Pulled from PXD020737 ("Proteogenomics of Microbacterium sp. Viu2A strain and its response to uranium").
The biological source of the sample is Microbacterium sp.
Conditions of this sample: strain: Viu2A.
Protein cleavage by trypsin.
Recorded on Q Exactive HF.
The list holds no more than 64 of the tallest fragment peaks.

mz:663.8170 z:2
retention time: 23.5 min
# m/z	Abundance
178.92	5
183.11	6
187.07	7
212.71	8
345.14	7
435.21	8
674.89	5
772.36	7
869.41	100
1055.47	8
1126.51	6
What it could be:
1. ISAGEPGGPQEER (90%)
PTMs: none | Formula: C54H87N17O22 | Calculated monoisotopic mass: 1325.6212 Da | Backbone bonds with an ion: 4 of 12 | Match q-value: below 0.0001 | Observed mass: 1325.619 Da | Residues the ladder does not order: I1-S2, G4-E5, G7-R13
Fragment assignments:
ion	m/z
y7	772.36
y8	869.41
y8++	435.21
y10	1055.47
y11	1126.51
b2-H2O	183.11
internal GE	187.07
internal SAGE	345.14